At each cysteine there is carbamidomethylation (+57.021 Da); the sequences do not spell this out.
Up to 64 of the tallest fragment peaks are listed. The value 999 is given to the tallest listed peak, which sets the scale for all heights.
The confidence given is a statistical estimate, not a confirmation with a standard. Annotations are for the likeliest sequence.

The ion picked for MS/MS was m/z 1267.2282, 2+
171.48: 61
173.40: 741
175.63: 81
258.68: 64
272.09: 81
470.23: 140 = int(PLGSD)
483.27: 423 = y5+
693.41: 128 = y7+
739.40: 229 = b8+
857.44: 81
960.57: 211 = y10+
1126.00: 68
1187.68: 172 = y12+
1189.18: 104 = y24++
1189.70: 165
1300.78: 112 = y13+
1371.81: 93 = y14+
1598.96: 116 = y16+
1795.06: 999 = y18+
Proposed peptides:
1. GVPLGSDIPVNLAINLGPLPLPPGGR (probable, 90%)
Formula: C116H193N31O32; Precursor error: -0.4 ppm; Intensity explained: 67%; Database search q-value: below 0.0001; From protein: Uncharacterized protein (FEAC_01460, A0A0D8FYK0); Precursor neutral mass: 2532.442 Da

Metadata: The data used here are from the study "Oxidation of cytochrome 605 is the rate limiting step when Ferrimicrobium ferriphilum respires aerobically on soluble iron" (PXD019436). Species sampled: Ferrimicrobium acidiphilum DSM 19497. Sample details: strain: DSM 19497; material: cells. Digestion enzyme: trypsin. MS2 spectra: HCD, acquired on Orbitrap Fusion.